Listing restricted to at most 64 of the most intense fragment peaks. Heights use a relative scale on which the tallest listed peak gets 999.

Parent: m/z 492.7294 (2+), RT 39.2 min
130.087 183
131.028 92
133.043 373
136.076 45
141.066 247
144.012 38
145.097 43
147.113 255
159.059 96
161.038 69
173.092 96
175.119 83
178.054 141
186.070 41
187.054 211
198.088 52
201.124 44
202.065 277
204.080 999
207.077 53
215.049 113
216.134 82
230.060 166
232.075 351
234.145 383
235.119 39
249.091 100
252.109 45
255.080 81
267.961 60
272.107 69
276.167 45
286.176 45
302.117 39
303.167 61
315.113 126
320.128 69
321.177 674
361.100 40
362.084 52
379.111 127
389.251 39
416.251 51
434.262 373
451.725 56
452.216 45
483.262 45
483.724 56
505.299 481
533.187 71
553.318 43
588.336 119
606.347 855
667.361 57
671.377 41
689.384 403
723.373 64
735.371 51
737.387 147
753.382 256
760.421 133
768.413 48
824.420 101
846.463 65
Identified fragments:
130.087: y1-17
133.043: a1
145.097: TA-28 internal
147.113: y1
173.092: TA internal
201.124: LS internal
204.080: a2
216.134: y2-18
232.075: b2
234.145: y2
249.091: M(+15.99)T internal
286.176: TAL internal
302.117: AM(+15.99)T-18 internal
303.167: y3-18
315.113: b3-64
320.128: AM(+15.99)T internal
321.177: y3
361.100: b3-18
379.111: b3
416.251: y4-18
434.262: y4
483.724: parent-18^2
505.299: y5
533.187: b5-18
588.336: y6-18
606.347: y6
689.384: y7-64
735.371: y7-18
753.382: y7
760.421: y8-64
824.420: y8
Possible identities: {"C(+57.02)AM(+15.99)TALSSK": 0.99}
Modified residues: carbamidomethylation on C1 and oxidation on M3
Formula: C38H69N11O15S2
Explained intensity: 72%
Cleavages seen: 8 of 8
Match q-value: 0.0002
From protein: T-complex protein 1 subunit eta (CCT7, Q99832)

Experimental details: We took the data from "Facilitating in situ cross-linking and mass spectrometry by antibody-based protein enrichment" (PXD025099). This sample is of Homo sapiens origin. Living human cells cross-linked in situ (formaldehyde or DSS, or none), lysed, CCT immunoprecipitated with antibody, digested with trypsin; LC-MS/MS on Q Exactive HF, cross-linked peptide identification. Recorded for this sample: treatment: no cross-linker; extract: anti-CCT antibody immunoprecipitation. Cleaved with trypsin. Measured on Q Exactive HF (HCD).